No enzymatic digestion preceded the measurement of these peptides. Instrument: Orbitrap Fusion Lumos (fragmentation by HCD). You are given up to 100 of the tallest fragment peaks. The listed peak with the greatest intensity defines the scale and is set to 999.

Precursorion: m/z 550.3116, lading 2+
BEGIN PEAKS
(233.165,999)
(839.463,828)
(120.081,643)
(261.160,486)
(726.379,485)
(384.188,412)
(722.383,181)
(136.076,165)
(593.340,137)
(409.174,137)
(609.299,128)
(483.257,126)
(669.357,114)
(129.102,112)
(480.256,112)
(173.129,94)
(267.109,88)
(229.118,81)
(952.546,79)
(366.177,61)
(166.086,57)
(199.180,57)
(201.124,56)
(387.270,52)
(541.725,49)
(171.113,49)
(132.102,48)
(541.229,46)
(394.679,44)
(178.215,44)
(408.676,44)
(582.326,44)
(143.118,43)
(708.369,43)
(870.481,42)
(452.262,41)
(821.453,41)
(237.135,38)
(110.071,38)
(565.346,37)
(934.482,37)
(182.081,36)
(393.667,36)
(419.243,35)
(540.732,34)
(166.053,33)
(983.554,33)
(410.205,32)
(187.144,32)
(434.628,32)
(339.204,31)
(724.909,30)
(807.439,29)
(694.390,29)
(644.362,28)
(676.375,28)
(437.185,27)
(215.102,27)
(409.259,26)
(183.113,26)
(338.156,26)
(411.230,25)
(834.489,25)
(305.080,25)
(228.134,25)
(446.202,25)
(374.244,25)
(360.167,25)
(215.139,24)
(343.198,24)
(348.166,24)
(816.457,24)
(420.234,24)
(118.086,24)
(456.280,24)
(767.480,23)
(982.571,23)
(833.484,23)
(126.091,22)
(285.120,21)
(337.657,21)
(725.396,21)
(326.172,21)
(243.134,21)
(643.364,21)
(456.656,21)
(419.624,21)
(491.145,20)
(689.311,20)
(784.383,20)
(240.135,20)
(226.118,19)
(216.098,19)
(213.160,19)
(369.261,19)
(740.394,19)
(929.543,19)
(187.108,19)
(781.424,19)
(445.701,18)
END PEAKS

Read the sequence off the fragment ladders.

Charge 2+ and m/z 550.3116 put the neutral mass of the precursor at 1098.609 Da.

y series read C-terminus first; origin at water plus a proton (19.018):
y1 118.086: +99.068 = V
y3 384.188: +266.102 = a gap that may be E + H (this step gives no order)
y4 483.257: +99.069 = V
y5 582.326: +99.069 = V
y6 669.357: +87.031 = S
y7 726.379: +57.022 = G
y8 839.463: +113.084 = L/I
y9 952.546: +113.083 = L/I
Step from the last y ion to MH+: 147.07 = F

With a proton (1.007) as the starting point, the b ladder from the N-terminus reads:
b2 261.160: +260.153 = a gap that may be F + L/I (this step gives no order)
b3 374.244: +113.084 = L/I

That gives FLLGSVV<gap 266.102>V; these steps do not settle the rest. Mass does not tell L from I, so L stands for either.

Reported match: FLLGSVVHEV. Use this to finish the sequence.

Gap 266.102 -> HE (266.102)
The whole peptide comes to 1098.607 Da, against 1098.609 measured.

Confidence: very high
Peak identities:
118.086: y1+ +V
384.188: y3+ +HE
483.257: y4+ +V
582.326: y5+ +V
669.357: y6+ +S
726.379: y7+ +G
839.463: y8+ +L
420.234: y8++
952.546: y9+ +L
261.160: b2+ +FL
374.244: b3+ +L
229.118: y2-H2O+
366.177: y3-H2O+
708.369: y7-H2O+
821.453: y8-H2O+
411.230: y8-H2O++
233.165: a2+
143.118: internal LG-CO
171.113: internal LG
187.108: internal SV
237.135: internal VH
267.109: internal HE
343.198: internal GSVV
110.071: imm H
120.081: imm F